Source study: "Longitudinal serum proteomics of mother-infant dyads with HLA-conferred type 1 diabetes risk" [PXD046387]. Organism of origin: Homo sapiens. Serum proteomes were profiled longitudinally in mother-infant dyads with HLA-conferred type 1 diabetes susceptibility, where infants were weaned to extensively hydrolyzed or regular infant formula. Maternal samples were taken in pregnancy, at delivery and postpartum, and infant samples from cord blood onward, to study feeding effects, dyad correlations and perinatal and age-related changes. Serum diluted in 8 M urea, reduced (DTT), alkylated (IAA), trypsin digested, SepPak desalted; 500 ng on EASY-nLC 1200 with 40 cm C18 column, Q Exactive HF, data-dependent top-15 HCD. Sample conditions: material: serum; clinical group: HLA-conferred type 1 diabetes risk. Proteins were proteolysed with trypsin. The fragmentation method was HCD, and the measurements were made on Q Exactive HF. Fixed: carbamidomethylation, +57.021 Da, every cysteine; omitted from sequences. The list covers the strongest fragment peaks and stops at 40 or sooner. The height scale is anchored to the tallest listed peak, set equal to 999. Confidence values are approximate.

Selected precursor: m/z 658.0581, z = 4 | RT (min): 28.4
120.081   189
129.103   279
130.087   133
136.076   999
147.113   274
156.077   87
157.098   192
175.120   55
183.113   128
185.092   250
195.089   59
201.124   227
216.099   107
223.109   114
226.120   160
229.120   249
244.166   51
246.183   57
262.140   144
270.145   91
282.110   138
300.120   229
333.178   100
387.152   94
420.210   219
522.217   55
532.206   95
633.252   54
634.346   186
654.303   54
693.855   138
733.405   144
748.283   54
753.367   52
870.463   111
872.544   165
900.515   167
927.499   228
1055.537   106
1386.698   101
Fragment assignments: 147.113 -> y1 +K | 262.140 -> y2 +D | 333.178 -> y3 +A | 420.210 -> y4 +S | 634.346 -> y6 +TI | 733.405 -> y7 +V | 870.463 -> y8 +H | 927.499 -> y9 +G | 1055.537 -> y10 +Q | 1386.698 -> y13 +PSF | 693.855 -> y13^2+ | 229.120 -> b2 +ID | 129.103 -> y1-H2O | 130.087 -> y1-NH3 | 201.124 -> a2 | 157.098 -> internal-PS-CO | 185.092 -> internal-PS | 195.089 -> internal-GH | 216.099 -> internal-TN | 282.110 -> internal-DPS-H2O | 300.120 -> internal-DPS | 387.152 -> internal-PSDS | 654.303 -> internal-PSFQGH | 120.081 -> F immonium | 136.076 -> Y immonium
What it could be:
1) IDPSDSYTNYSPSFQGHVTISADK	fairly confident
PTMs: none
Monoisotopic mass: 2628.1980 Da
Precursor mass error: +2.0 ppm
Bonds covered: 11 of 23
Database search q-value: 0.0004
Protein: Immunoglobulin heavy variable 5-10-1 (IGHV5-10-1, A0A0J9YXX1)
Position in protein: 70-93
Species: Homo sapiens
Neutral mass: 2628.203 Da